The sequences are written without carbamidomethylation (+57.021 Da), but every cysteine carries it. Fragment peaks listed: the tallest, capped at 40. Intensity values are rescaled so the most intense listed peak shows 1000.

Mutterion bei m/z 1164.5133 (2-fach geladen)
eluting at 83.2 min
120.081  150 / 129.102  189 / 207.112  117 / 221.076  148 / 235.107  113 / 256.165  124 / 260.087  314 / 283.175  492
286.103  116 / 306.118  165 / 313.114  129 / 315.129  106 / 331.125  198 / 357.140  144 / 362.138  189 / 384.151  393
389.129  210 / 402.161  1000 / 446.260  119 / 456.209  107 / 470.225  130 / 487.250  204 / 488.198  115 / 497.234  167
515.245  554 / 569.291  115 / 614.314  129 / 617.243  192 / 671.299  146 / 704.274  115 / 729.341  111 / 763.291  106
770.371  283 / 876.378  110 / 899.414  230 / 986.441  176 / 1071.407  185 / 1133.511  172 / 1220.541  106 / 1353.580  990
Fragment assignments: 120.081 is imm. F; 207.112 is internal SF-CO; 221.076 is y(2); 235.107 is internal SF; 256.165 is internal AAI; 260.087 is b(3); 283.175 is internal PGK; 313.114 is b(4)-H2O; 315.129 is internal GDAA; 331.125 is b(4); 362.138 is internal VDM[Oxidation]; 384.151 is b(5)-H2O; 389.129 is internal PMC; 402.161 is b(5); 487.250 is a(6); 488.198 is internal PMCV; 497.234 is b(6)-H2O; 515.245 is b(6); 614.314 is b(7); 617.243 is internal PMCVE; 671.299 is internal PGKPMC; 704.274 is internal PMCVES; 729.341 is b(8); 876.378 is b(9); 1071.407 is y(9); 1353.580 is y(12)
Matches:
1. SGDAAIVDM[Oxidation]VPGKPMCVESFSD (0.90)
PTMs: oxidation on M9; Chemical formula: C97H154N24O36S3; Mass error: +0.0 ppm; Measured neutral mass: 2327.012 Da

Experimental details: The sample under study is from Homo sapiens. Sample details: material: T lymphocyte nuclei; extract: TiO2 phosphopeptide enrichment; silac mix: resting vs IL-2 stimulated 5 min. These are HCD spectra.